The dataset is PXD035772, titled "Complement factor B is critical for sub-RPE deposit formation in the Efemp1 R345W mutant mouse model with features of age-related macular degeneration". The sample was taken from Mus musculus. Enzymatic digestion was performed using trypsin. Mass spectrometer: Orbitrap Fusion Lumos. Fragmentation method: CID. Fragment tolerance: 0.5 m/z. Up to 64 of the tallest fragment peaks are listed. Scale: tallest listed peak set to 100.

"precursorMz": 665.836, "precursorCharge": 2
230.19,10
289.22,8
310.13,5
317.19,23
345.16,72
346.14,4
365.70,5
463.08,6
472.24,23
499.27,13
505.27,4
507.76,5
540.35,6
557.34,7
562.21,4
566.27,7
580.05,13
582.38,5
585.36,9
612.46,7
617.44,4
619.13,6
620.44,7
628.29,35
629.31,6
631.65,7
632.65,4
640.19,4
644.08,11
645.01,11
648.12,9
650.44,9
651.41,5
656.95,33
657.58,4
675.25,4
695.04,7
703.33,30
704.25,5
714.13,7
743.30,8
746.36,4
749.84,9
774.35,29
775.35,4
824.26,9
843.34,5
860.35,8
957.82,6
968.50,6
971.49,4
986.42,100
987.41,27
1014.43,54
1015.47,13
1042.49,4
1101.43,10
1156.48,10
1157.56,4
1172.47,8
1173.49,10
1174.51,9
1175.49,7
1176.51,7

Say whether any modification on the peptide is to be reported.
Yes, this peptide carries a TMT 6/10/11-plex tag on the N-terminus and carbamidomethylation on C3.

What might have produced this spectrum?
(+229.16)-SPC(+57.02)EAPDGLR
Estimated probability: 98%

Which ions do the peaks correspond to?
[(986.42, "b7"), (345.16, "y3"), (1014.43, "y9"), (628.29, "y6"), (656.95, "prec-H2O^2"), (703.33, "b4"), (774.35, "b5"), (987.41, "b7 M+1"), (317.19, "b1"), (1015.47, "y9 M+1"), (1156.48, "b9"), (289.22, "a1"), (557.34, "y5"), (540.35, "y5-NH3"), (968.50, "b7-H2O"), (629.31, "y6 M+1"), (704.25, "b4 M+1"), (507.76, "y9^2"), (1157.56, "b9 M+1"), (675.25, "a4"), (746.36, "a5"), (775.35, "b5 M+1")]

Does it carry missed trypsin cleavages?
No.